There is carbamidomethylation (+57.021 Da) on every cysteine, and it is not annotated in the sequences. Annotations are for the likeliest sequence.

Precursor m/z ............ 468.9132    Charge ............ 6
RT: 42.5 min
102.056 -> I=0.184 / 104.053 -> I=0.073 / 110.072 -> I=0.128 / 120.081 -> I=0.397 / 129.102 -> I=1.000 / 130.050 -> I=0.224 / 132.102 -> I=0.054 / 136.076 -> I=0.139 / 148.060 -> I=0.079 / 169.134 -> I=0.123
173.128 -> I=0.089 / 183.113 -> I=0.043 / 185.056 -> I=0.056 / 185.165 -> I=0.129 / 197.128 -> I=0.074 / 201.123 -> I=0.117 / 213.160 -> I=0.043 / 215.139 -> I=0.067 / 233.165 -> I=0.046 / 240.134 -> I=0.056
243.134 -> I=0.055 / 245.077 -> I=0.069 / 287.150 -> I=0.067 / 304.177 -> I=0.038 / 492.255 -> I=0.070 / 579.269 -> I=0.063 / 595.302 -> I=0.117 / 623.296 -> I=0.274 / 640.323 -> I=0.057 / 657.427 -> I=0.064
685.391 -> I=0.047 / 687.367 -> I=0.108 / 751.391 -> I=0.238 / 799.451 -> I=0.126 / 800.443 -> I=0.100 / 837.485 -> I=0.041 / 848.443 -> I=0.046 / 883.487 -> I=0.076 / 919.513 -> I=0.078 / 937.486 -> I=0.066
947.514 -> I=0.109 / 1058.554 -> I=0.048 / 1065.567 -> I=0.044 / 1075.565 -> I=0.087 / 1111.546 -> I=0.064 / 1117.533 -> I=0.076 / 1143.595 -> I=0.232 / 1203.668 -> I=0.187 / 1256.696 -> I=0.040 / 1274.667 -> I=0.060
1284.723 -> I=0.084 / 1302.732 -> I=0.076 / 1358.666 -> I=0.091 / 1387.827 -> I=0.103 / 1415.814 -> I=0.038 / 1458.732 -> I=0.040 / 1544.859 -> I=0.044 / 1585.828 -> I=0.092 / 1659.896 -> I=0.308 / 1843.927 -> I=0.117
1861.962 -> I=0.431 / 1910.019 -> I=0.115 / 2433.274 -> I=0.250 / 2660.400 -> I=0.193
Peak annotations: 148.060: y1, 304.177: b2, 492.255: b4, 623.296: b5, 751.391: b6, 848.443: b7, 947.514: b8, 1075.565: b9, 1203.668: b10, 1302.732: b11, 1415.814: b12, 1544.859: b13, 1659.896: b14, 2433.274: b21, 130.050: y1-H2O, 245.077: y2-H2O, 287.150: b2-NH3, 1284.723: b11-H2O, 1843.927: b16-H2O, 595.302: a5, 919.513: a8, 1387.827: a12, 169.134: internal PV-CO, 185.165: internal VL-CO, 197.128: internal PV, 213.160: internal VL, 215.139: internal LE-CO, 243.134: internal LE, 102.056: imm E, 104.053: imm M, 120.081: imm F
Proposed sequence: FRSTMKPVQKVLEDSDLKKSDIDE (prob. 99%)
Modifications: none
Monoisotopic mass: 2807.4375 Da
Precursor mass error: -0.7 ppm
Intensity explained: 49%
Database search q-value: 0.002
Neutral mass: 2807.436 Da
Order not fixed by the main ion series: F1-R2, S3-T4, S15-D21, I22-D23

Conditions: The sample was sourced from Mus musculus. Undigested sample; no protease applied. Spectrometer: Q Exactive.